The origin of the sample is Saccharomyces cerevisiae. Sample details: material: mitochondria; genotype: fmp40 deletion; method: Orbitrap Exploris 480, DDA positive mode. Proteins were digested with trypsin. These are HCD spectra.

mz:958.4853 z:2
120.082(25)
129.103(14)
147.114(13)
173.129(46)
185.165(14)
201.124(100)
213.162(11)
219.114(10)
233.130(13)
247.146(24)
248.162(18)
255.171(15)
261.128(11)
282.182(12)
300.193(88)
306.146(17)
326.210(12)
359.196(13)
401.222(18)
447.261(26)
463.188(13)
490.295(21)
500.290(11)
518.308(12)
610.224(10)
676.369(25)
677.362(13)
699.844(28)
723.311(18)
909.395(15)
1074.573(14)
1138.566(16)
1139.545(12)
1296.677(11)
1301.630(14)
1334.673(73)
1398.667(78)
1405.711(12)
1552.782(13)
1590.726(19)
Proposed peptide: SLVFAPYSDM[Oxidation]IWLETK (confidence 0.99)
Precursor error: +6.4 ppm; Share of listed intensity explained: 80%; Backbone bonds with an ion: 9 of 15; Protein: Mitochondrial 2-methylisocitrate lyase ICL2 (ICL2, Q12031); Residues the ladder does not order: S1-L2, Y7-I11, L13-E14
Explained peaks:
120.082(25) immonium F
129.103(14) y1-H2O
147.114(13) y1
173.129(46) a2
185.165(14) LV-CO internal
201.124(100) b2
213.162(11) LV internal
219.114(10) FA internal
233.130(13) n/a
247.146(24) VF internal
248.162(18) y2
255.171(15) n/a
261.128(11) M[Oxidation]I internal
282.182(12) b3-H2O
300.193(88) b3
306.146(17) n/a
326.210(12) n/a
359.196(13) y3-H2O
401.222(18) n/a
447.261(26) b4
463.188(13) PYSD internal
490.295(21) y4
500.290(11) b5-H2O
518.308(12) n/a
610.224(10) PYSDM[Oxidation] internal
676.369(25) y5
677.362(13) n/a
699.844(28) y11++
723.311(18) PYSDM[Oxidation]I internal
909.395(15) n/a
1074.573(14) n/a
1138.566(16) n/a
1139.545(12) n/a
1296.677(11) n/a
1301.630(14) y10
1334.673(73) y11-CH4SO
1398.667(78) y11
1405.711(12) y12-CH4SO
1552.782(13) y13-CH4SO
1590.726(19) n/a